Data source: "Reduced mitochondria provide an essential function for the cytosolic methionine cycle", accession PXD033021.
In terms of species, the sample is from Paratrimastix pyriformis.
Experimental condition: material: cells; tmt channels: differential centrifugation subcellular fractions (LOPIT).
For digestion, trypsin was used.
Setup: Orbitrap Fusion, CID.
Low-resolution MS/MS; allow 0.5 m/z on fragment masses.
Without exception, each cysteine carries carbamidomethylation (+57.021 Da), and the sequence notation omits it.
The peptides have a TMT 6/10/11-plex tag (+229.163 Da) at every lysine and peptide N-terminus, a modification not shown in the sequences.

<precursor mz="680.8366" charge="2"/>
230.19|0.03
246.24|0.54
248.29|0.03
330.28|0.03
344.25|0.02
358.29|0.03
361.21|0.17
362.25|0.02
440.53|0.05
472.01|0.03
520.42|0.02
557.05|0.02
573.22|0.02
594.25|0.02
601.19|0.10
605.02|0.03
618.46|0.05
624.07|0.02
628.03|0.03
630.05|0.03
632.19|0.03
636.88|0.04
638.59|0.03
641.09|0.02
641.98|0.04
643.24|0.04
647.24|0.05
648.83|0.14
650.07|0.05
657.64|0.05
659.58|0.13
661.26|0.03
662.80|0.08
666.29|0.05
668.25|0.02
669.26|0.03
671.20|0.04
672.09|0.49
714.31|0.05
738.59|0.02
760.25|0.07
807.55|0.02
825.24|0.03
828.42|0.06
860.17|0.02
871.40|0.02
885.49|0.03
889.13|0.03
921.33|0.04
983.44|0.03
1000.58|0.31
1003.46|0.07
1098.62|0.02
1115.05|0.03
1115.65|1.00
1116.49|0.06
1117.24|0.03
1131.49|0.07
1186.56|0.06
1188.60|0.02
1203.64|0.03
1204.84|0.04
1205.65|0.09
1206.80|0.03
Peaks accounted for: y2 +AR 246.24, y3 +D 361.21, y6 +NGD 647.24, y7 +L 760.25, y9 +NE 1003.46, b1 +Q 358.29, b3 +NE 601.19, b4 +L 714.31, b5 +N 828.42, b6 +G 885.49, b7 +D 1000.58, b8 +D 1115.65, b9 +A 1186.56, y3-NH3 344.25, y8-H2O 871.40, b7-NH3 983.44, b8-NH3 1098.62, a1 330.28, a3 573.22, p-H2O++ 672.09, y3 iso1 362.25, b8 iso1 1116.49
Interpretation: QNELNGDDAR
Estimated confidence: 99%
Elemental formula: C51[13C]4H90N17[15N]O22 | Calculated mass: 1359.6582 Da | Matched intensity: 66% | Precursor neutral mass: 1359.659 Da